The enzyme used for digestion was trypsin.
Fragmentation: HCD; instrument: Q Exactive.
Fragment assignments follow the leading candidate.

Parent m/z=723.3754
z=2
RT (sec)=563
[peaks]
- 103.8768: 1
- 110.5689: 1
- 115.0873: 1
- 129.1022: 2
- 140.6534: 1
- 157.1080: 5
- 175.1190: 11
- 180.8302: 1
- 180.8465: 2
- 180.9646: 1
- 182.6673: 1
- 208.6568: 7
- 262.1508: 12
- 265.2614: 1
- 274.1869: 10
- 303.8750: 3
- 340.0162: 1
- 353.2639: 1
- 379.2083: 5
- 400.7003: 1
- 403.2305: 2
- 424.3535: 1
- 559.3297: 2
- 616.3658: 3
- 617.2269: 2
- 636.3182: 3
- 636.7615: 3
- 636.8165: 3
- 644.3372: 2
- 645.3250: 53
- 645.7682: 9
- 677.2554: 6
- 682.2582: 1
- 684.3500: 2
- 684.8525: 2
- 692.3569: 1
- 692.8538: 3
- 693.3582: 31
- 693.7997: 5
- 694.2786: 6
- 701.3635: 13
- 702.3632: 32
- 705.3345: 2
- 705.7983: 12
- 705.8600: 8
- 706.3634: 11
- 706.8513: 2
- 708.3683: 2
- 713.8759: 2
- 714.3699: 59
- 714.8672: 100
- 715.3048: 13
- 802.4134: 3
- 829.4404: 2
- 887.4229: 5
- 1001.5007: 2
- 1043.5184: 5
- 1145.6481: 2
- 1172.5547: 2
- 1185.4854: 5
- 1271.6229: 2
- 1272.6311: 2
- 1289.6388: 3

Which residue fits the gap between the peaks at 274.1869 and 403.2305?
The gap equals 129.0436 and corresponds to glutamate (E), which has a residue mass of 129.0426.

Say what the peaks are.
714.8672	prec-NH3²⁺
714.3699	prec-H2O²⁺
645.3250	y(11)²⁺
175.1190	y(1)
274.1869	y(2)
1043.5184	b(9)
887.4229	b(8)
157.1080	y(1)-H2O
802.4134	y(6)
636.8165	y(11)-NH3²⁺
636.3182	b(11)²⁺
1289.6388	y(11)
559.3297	y(4)
1272.6311	b(11) M+1
644.3372	b(6)
1271.6229	b(11)
403.2305	y(3)
1172.5547	b(10)

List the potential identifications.
1. RGITSENEREVR | 98%